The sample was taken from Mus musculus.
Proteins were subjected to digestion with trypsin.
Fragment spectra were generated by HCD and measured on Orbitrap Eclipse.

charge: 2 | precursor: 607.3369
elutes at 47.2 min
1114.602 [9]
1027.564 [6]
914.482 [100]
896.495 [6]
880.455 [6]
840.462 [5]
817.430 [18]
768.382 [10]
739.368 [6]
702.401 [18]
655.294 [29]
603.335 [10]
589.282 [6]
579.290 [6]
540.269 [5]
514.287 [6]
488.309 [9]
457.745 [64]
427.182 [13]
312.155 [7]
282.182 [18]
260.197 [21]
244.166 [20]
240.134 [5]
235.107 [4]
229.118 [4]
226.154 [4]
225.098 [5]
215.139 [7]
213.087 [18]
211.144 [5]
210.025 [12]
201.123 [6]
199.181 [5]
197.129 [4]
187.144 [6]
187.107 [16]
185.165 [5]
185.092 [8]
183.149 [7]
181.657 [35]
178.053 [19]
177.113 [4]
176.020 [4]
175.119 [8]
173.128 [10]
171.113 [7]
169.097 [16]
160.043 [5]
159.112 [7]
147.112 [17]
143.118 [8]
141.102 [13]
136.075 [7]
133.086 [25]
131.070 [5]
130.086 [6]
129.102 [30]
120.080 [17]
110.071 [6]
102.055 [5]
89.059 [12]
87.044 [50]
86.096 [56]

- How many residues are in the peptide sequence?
  It contains 11 residues.

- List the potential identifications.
  VSLPDVDLDLK (0.99)

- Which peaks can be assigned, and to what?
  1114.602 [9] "y10"
1027.564 [6] "y9"
914.482 [100] "y8"
896.495 [6] "?"
880.455 [6] "?"
840.462 [5] "?"
817.430 [18] "y7"
768.382 [10] "?"
739.368 [6] "?"
702.401 [18] "y6"
655.294 [29] "int PDVDLD"
603.335 [10] "y5"
589.282 [6] "?"
579.290 [6] "?"
540.269 [5] "int PDVDL"
514.287 [6] "y9++"
488.309 [9] "y4"
457.745 [64] "y8++"
427.182 [13] "int PDVD"
312.155 [7] "int PDV"
282.182 [18] "b3-H2O"
260.197 [21] "y2"
244.166 [20] "?"
240.134 [5] "?"
235.107 [4] "?"
229.118 [4] "int DL"
226.154 [4] "?"
225.098 [5] "?"
215.139 [7] "?"
213.087 [18] "int PD"
211.144 [5] "int LP"
210.025 [12] "?"
201.123 [6] "int SL"
199.181 [5] "?"
197.129 [4] "?"
187.144 [6] "?"
187.107 [16] "b2"
185.165 [5] "?"
185.092 [8] "int PD-CO"
183.149 [7] "int LP-CO"
181.657 [35] "?"
178.053 [19] "?"
177.113 [4] "?"
176.020 [4] "?"
175.119 [8] "?"
173.128 [10] "int SL-CO"
171.113 [7] "?"
169.097 [16] "b2-H2O"
160.043 [5] "?"
159.112 [7] "a2"
147.112 [17] "y1"
143.118 [8] "?"
141.102 [13] "?"
136.075 [7] "?"
133.086 [25] "?"
131.070 [5] "?"
130.086 [6] "y1-NH3"
129.102 [30] "y1-H2O"
120.080 [17] "?"
110.071 [6] "?"
102.055 [5] "?"
89.059 [12] "?"
87.044 [50] "?"
86.096 [56] "immonium L/I"